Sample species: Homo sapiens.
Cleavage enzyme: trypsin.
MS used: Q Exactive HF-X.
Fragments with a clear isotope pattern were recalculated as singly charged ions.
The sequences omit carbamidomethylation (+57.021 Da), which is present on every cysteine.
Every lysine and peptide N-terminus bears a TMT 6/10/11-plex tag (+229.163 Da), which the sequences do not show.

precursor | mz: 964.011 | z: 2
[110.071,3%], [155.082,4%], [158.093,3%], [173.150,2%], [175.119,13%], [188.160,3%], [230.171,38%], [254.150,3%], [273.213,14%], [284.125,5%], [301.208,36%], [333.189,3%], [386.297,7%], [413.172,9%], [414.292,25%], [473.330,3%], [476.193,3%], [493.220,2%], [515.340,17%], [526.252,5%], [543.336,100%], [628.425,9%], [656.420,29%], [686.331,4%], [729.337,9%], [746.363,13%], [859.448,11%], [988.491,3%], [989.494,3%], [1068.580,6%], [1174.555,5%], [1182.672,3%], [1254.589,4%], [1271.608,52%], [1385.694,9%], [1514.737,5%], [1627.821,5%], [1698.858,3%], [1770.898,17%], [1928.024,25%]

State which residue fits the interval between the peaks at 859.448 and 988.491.
The observed gap, 129.043, agrees with the residue mass of glutamate (E), 129.043.

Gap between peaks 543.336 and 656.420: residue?
The spacing of 113.084 matches leucine or isoleucine (L/I), whose residue mass is 113.084.

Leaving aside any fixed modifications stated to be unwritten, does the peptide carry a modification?
No modifications to list.

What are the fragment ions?
155.08 internal-PG, 158.09 y1-NH3, 175.12 y1, 230.17 cleaved tag, 254.15 internal-PGV, 273.21 a1, 284.13 internal-PGE, 301.21 b1, 333.19 y3, 386.30 a2, 414.29 b2, 476.19 y4-NH3, 493.22 y4, 515.34 a3, 526.25 internal-PGEEL, 543.34 b3, 628.43 a4, 656.42 b4, 729.34 y7-NH3, 746.36 y7, 859.45 y8, 988.49 y9, 989.49 y9 13C, 1068.58 b8, 1174.56 y11, 1254.59 y12-NH3, 1271.61 y12

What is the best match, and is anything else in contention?
ALEIPGEELPGVCSAR (confidence 0.99)

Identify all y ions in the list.
y1, y3, y4, y7, y8, y9, y11 and y12.

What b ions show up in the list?
b1, b2, b3, b4 and b8.